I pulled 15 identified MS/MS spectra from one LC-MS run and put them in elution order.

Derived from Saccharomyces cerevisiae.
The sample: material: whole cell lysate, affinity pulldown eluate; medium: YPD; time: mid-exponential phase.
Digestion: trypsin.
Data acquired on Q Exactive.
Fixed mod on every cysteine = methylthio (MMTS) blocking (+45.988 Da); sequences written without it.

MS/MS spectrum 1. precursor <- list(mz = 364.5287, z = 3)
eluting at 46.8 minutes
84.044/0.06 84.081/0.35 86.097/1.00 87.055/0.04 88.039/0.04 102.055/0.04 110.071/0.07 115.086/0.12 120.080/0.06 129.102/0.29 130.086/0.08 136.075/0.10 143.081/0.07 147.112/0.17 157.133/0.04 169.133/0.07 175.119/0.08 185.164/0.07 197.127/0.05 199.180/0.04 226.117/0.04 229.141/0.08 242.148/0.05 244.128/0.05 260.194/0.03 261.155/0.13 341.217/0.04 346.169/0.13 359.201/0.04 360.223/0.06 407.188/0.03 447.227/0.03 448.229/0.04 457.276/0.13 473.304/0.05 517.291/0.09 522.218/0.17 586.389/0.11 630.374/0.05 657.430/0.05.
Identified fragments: y1 +K 147.112, y2 +N 261.155, y3 +V 360.223, y4 +P 457.276, y4^2+ 229.141, b3 +KYD 407.188, b4 +D 522.218, y1-H2O 129.102, y1-NH3 130.086, y2-NH3 244.128, internal PV-CO 169.133, internal PV 197.127, Imm-K-NH3 84.081, Imm-L/I 86.097, Imm-N 87.055, Imm-D 88.039, Imm-Y 136.075
Candidate: KYDDLPVNK
Estimated probability: 0.99
Organism: Saccharomyces cerevisiae | Measured neutral mass: 1090.564 Da

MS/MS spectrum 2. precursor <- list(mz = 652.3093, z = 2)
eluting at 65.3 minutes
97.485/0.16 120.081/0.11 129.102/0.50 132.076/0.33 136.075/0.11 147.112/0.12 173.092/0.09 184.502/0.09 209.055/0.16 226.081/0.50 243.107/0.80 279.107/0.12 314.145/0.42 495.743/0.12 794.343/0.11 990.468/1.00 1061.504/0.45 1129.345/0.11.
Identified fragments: y1 +K 147.112, y6 794.343, y8 +PV 990.468, y8^2+ 495.743, y9 +A 1061.504, b2 +NQ 243.107, b3 +A 314.145, y1-H2O 129.102, b2-NH3 226.081
Candidate: NQAPVQQECLK
Estimated probability: 0.90
Organism: Saccharomyces cerevisiae | Measured neutral mass: 1302.604 Da

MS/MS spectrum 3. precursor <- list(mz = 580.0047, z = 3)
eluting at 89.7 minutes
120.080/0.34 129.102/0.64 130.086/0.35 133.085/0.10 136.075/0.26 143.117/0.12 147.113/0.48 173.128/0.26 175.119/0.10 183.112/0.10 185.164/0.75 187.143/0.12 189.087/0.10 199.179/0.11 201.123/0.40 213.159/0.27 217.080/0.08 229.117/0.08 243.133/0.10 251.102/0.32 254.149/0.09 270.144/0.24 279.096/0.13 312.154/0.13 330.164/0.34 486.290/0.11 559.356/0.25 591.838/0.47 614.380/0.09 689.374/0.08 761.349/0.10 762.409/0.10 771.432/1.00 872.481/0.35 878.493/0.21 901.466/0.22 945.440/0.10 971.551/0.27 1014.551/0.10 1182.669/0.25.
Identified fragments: y1 +K 147.113, y4 +PLE 486.290, y5 +K 614.380, y10 1182.669, y10^2+ 591.838, b2 +LS 201.123, b3 +E 330.164, y1-H2O 129.102, y1-NH3 130.086, b2-H2O 183.112, b3-H2O 312.154, a2 173.128
Candidate: LSELIPEDVKKPLEK
Estimated probability: 0.90
Organism: Saccharomyces cerevisiae | Measured neutral mass: 1736.992 Da

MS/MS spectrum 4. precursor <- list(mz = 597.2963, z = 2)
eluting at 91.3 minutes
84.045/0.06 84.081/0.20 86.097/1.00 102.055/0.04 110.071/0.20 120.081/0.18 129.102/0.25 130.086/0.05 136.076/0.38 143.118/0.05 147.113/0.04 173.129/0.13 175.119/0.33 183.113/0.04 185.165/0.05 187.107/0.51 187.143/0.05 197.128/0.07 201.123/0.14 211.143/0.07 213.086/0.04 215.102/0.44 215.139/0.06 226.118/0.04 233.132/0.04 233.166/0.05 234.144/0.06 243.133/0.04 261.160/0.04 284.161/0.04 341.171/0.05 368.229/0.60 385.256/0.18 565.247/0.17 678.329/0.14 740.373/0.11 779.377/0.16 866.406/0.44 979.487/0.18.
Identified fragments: y1 +K 147.113, y2 +S 234.144, y5 +TDD 565.247, y6 +I 678.329, y7 +T 779.377, y8 +S 866.406, y9 +I 979.487, b2 +DV 215.102, y1-H2O 129.102, y1-NH3 130.086, a2 187.107, internal IS-CO 173.129, internal IS-H2O 183.113, internal TI-CO 187.143, internal TI-H2O 197.128, internal IS 201.123, internal TI 215.139, Imm-K-NH3 84.081, Imm-L/I 86.097
Candidate: DVISTITDDSK
Estimated probability: 0.99
Organism: Saccharomyces cerevisiae | Measured neutral mass: 1192.578 Da

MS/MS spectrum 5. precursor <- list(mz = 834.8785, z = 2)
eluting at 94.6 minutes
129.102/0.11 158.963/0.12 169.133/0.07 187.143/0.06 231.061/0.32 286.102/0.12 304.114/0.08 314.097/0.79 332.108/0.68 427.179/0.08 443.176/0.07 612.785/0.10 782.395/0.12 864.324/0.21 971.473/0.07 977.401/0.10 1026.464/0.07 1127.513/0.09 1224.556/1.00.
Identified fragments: y6 782.395, y8 +ED 1026.464, y9 +T 1127.513, y10 +P 1224.556, y10^2+ 612.785, b2 +DD 231.061, b3 +T 332.108, y1-H2O 129.102, b3-H2O 314.097, b4-H2O 427.179, a3 304.114, internal PTED 443.176
Candidate: DDTIPTEDYEEITK
Estimated probability: 0.90
Organism: Saccharomyces cerevisiae | Measured neutral mass: 1667.742 Da

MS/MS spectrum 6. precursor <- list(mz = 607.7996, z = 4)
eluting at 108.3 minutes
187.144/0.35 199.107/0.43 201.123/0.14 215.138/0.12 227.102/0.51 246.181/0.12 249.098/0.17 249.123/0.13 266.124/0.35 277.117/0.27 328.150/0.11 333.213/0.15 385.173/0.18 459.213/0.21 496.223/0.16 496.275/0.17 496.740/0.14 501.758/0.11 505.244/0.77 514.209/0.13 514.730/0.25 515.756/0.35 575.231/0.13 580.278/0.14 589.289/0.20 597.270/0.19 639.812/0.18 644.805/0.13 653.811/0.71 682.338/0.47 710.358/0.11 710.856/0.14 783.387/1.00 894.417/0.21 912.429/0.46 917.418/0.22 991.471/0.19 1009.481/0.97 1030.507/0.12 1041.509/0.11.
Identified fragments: y2 +VK 246.181, y3 +S 333.213, y4 +Y 496.275, y6 +GE 682.338, y7 +T 783.387, y8 +E 912.429, y9 +P 1009.481, y9^2+ 505.244, b2 +HQ 266.124, b5 +HGD 575.231, b8 +KVD 917.418, b8^2+ 459.213, b9 +I 1030.507, b9^2+ 515.756, b10^2+ +F 589.289, b11^2+ +E 653.811, b12^2+ +I 710.358, y8-H2O 894.417, y9-H2O 991.471, b2-NH3 249.098, b3-H2O 385.173, b11-H2O^2+ 644.805, internal PE-CO 199.107, internal PE 227.102, internal FE-CO 249.123, internal FE 277.117, internal PET 328.150, b12^2+ 13C 710.856
Candidate: HQHGDKVDIFEIPETGEYSVK
Estimated probability: 0.99
Organism: Saccharomyces cerevisiae | Measured neutral mass: 2427.169 Da

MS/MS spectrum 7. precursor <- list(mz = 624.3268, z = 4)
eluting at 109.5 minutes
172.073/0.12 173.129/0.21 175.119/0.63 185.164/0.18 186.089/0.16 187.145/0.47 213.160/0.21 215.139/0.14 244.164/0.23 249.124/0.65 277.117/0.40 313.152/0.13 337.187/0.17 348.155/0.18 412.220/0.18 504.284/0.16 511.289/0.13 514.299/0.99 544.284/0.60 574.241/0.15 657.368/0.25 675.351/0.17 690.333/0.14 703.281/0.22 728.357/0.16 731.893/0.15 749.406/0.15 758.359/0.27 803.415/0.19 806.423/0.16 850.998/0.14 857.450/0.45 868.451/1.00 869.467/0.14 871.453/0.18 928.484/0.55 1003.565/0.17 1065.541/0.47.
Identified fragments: y1 +R 175.119, y5 544.284, y6 +L 657.368, y8 +AE 857.450, y9 +A 928.484, y10 +H 1065.541, y13^2+ +GQV 675.351, y14^2+ +I 731.893, b4 504.284, b7 +PMA 803.415
Candidate: FDKIPMAAASIGQVHAAELPSGQR
Estimated probability: 0.90
Organism: Saccharomyces cerevisiae | Measured neutral mass: 2493.278 Da

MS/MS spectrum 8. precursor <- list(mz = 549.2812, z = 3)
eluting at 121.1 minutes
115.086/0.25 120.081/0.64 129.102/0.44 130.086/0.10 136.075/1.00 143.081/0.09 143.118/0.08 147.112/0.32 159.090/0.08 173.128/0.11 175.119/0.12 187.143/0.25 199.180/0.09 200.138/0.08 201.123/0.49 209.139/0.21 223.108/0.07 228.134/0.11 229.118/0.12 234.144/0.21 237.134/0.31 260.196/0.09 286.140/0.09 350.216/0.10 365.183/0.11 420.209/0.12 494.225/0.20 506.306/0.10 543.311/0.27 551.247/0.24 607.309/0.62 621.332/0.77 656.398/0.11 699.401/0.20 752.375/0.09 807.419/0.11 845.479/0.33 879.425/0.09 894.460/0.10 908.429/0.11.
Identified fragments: y1 +K 147.112, y3 +M[+15.9949]A 365.183, y4 +E 494.225, y5 +I 607.309, y7 +SI 807.419, y8 +S 894.460, b2 +HV 237.134, b3 +I 350.216, b5 +GV 506.306, b6 +D 621.332, b7 +M 752.375, b8^2+ +S 420.209, y1-H2O 129.102, y1-NH3 130.086, y2-H2O 200.138, y2-NH3 201.123, y5-CH4SO 543.311, y6-CH4SO 656.398, b9-H2O 908.429, a2 209.139
Candidate: HVIGVDMSSIIEM[+15.9949]AK
Estimated probability: 0.99
Organism: Saccharomyces cerevisiae | Measured neutral mass: 1644.822 Da

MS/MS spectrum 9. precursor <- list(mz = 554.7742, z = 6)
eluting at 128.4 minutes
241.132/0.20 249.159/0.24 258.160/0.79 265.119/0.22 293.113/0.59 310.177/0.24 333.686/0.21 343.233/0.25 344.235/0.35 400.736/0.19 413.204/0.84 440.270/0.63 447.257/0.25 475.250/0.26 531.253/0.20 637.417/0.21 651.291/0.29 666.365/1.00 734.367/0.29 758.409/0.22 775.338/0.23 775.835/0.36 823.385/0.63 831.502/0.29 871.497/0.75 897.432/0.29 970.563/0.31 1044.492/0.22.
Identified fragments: y3 +HRK 440.270, y5 +PE 666.365, y5^2+ 333.686, y10^2+ 651.291, y13^2+ +TDK 823.385, b8^2+ 400.736, b9 +A 871.497, b10 +V 970.563, internal PGGTFA 531.253
Candidate: VLKPGGTFAVYEWVMTDKYDENNPEHRK
Estimated probability: 0.90
Organism: Saccharomyces cerevisiae | Measured neutral mass: 3322.602 Da

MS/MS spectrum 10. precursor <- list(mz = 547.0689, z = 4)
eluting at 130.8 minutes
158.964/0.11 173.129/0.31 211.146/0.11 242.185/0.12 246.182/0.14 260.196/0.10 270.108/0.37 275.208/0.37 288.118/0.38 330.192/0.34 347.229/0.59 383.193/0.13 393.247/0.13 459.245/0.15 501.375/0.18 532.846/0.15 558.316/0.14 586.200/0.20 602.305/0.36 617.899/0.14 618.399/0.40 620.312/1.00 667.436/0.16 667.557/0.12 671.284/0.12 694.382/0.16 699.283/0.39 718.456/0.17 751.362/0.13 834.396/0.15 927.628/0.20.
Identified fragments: y2 +KK 275.208, y4 +LI 501.375, y8 927.628, y9^2+ +H 532.846, y11^2+ +GL 617.899, y12^2+ +V 667.436, b7 620.312, b8 +M 751.362, b3-H2O 330.192, b7-H2O 602.305, b9-H2O 834.396, internal PL 211.146, internal IK 242.185
Candidate: HPLTGGGMTVGLHDVVLLIKK
Estimated probability: 0.90
Organism: Saccharomyces cerevisiae | Measured neutral mass: 2184.246 Da

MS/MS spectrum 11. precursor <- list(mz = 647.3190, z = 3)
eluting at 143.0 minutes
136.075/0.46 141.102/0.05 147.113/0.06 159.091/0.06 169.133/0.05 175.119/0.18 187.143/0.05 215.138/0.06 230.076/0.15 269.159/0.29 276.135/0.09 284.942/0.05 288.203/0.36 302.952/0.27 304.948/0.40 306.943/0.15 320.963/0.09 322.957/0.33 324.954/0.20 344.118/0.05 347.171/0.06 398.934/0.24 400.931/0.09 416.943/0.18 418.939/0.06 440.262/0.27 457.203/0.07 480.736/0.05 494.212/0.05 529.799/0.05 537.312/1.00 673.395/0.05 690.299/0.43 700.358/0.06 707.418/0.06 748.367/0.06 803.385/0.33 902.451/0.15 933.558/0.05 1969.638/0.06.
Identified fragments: y1 +R 175.119, y2 +L 288.203, y6 690.299, y7 +L 803.385, y8 +V 902.451, b2 +FQ 276.135, b3 +A 347.171, Imm-Y 136.075
Candidate: FQAISEAYQVLGDDDLR
Estimated probability: 0.90
Organism: Saccharomyces cerevisiae | Measured neutral mass: 1938.935 Da

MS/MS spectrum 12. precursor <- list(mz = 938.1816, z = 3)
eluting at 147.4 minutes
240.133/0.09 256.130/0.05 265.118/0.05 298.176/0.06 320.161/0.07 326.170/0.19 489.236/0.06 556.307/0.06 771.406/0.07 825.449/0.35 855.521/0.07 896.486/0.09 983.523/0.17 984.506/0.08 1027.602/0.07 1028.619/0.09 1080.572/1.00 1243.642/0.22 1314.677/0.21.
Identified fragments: y4 556.307, y7 +PTA 825.449, y8 +A 896.486, y9 +S 983.523, y10 +P 1080.572, y11 +Y 1243.642, y12 +A 1314.677, b2-H2O 240.133, internal PSA 256.130, internal TFA 320.161
Candidate: EKKPIVSIQNLTFAYPSAPTAFVYK
Estimated probability: 0.90
Organism: Saccharomyces cerevisiae | Measured neutral mass: 2811.523 Da

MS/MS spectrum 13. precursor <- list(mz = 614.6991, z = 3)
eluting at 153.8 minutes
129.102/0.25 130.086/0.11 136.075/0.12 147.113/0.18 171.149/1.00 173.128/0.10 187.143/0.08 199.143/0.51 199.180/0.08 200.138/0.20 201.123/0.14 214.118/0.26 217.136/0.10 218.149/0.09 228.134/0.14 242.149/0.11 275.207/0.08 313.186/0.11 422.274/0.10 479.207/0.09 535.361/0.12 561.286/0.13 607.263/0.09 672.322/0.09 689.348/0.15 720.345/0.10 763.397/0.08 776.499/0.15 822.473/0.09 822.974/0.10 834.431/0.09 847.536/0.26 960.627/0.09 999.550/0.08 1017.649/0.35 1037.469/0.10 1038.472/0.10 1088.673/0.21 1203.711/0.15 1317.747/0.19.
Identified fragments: y1 +K 147.113, y2 +K 275.207, y3 +F 422.274, y4 +L 535.361, y6 +LQ 776.499, y7 +A 847.536, y8 +L 960.627, y9 +G 1017.649, y10 +A 1088.673, y11 +D 1203.711, y12 +N 1317.747, y15^2+ +VNL 822.473, b2 +VV 199.143, y1-H2O 129.102, y1-NH3 130.086, a2 171.149, internal NL-CO 200.138, internal VN 214.118, internal NL 228.134, internal LQ 242.149, internal VVN 313.186, y15^2+ 13C 822.974
Candidate: VVVNLNDAGLALQLFKK
Estimated probability: 0.99
Organism: Saccharomyces cerevisiae | Measured neutral mass: 1841.075 Da

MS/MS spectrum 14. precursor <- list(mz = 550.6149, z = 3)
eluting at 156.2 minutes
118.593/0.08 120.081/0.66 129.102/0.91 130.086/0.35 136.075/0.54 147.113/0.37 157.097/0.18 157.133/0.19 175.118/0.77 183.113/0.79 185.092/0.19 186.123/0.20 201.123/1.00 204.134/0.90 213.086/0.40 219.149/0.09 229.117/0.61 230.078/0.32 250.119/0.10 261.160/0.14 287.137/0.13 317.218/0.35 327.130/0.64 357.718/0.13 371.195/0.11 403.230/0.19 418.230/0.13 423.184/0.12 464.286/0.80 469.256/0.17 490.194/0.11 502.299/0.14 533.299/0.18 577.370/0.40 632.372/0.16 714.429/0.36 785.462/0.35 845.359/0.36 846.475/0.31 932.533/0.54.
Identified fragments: y1 +K 147.113, y2 +G 204.134, y3 +L 317.218, y4 +F 464.286, y5 +I 577.370, y6 +H 714.429, y6^2+ 357.718, y7 +A 785.462, y8 +F 932.533, b2 +LD 229.117, y1-H2O 129.102, y1-NH3 130.086, y2-H2O 186.123, b4-H2O 423.184, a2 201.123, internal DP-CO 185.092, internal DP 213.086, internal DN 230.078, internal IF 261.160, internal PDN 327.130, internal FAHI 469.256, internal PDNY 490.194, Imm-F 120.081, Imm-Y 136.075
Candidate: LDPDNYFAHIFLGK
Estimated probability: 0.99
Organism: Saccharomyces cerevisiae | Measured neutral mass: 1648.823 Da

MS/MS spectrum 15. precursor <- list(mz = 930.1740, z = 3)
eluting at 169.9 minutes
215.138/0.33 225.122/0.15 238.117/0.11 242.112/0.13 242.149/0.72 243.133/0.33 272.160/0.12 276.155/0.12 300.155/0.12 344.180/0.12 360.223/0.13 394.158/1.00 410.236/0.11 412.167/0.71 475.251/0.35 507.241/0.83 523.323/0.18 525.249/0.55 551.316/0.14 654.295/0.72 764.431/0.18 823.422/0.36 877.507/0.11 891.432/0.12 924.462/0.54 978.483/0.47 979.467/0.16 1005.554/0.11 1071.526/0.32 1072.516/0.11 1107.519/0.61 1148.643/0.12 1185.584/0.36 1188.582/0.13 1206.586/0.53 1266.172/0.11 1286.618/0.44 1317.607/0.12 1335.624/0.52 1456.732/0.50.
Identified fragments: y2 +EK 276.155, y7 823.422, y8 +T 924.462, y9 +F 1071.526, y10 +N 1185.584, y11 +T 1286.618, y13 +GL 1456.732, b2 +LQ 242.149, b11 1005.554, b2-NH3 225.122, internal PGS 242.112, internal TLG 272.160, internal PVLGGV 523.323, internal PGSPVL 551.316
Candidate: LQPGSPVLGGVLTLGLTNFTSFEALEK
Estimated probability: 0.90
Organism: Saccharomyces cerevisiae | Measured neutral mass: 2787.500 Da